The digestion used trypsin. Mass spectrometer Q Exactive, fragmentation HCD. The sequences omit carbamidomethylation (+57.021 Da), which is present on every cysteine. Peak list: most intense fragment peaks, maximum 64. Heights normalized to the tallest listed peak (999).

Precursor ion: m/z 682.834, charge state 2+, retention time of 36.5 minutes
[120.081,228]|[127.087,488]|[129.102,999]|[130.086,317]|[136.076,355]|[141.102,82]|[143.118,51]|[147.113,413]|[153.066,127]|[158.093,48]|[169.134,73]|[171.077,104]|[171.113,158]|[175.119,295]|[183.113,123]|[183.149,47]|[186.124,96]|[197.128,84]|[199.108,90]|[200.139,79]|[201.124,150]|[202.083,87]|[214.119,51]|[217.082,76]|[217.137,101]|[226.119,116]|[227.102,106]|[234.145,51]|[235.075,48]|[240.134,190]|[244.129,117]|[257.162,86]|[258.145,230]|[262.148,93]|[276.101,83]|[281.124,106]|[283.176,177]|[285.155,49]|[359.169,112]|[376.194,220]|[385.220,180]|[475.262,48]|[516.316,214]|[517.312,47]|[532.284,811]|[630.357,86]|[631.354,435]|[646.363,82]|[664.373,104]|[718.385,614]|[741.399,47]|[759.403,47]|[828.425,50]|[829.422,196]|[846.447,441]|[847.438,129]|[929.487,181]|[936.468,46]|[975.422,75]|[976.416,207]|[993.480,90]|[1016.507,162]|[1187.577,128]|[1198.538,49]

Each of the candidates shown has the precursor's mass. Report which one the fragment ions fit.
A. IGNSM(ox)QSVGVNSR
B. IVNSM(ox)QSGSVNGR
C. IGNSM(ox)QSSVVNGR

Candidate A.

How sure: 0.99
Assigned peaks: y1 175.12 | y2 262.15 | y3 376.19 | y4 475.26 | y5 532.28 | y6 631.35 | y7 718.39 | y8 846.45 | y9 993.48 | b2 171.11 | b3 285.16 | y1-NH3 158.09 | y3-NH3 359.17 | y8-H2O 828.43 | y8-NH3 829.42 | y9-CH4SO 929.49 | y10-CH4SO 1016.51 | y12-CH4SO 1187.58 | a2 143.12 | a3 257.16 | internal SVG-H2O 226.12 | internal SVG 244.13